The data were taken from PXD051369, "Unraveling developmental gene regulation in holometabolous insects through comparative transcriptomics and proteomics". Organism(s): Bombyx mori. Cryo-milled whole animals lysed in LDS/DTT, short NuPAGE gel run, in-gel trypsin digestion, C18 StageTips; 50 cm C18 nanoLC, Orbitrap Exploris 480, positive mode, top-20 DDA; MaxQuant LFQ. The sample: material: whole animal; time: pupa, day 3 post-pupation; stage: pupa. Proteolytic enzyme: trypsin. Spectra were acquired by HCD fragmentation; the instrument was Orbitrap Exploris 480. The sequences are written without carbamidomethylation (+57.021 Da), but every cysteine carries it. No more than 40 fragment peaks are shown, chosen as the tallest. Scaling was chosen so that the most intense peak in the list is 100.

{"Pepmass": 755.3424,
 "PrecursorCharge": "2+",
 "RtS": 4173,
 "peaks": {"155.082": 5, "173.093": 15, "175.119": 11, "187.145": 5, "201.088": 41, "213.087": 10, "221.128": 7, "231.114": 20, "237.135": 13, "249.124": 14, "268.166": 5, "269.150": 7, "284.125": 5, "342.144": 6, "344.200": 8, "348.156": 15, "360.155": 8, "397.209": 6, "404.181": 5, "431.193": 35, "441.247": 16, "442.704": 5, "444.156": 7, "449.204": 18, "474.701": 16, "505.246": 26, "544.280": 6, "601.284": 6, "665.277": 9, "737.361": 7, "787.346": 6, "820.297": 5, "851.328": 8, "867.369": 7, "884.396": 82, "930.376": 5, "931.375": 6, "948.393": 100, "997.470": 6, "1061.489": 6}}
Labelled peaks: 155.082 int(PG); 173.093 a2; 201.088 b2; 221.128 int(FT-28); 231.114 int(FT-18); 249.124 int(FT); 268.166 int(LPG); 284.125 int(PGE); 348.156 b3; 397.209 int(LPGE); 431.193 b4-18; 441.247 y4-64; 442.704 y8-64^2+; 444.156 int(PGEC); 449.204 b4; 474.701 y8^2+; 505.246 y4; 544.280 b5-18; 665.277 y5; 787.346 y7-64; 884.396 y8-64; 930.376 y8-18; 931.375 y8-17; 948.393 y8
Peptide call: AEFTLPGECPNM(ox)K
Estimated probability: 95%
Other candidates: -
PTMs: oxidation on M12
Formula: C64H100N16O22S2
Intensity explained: 80%
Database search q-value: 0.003
Protein's organism: Bombyx mori
Measured neutral mass: 1508.670 Da
Stretches of unproven order: A1-E2, P6-E8, P10-K13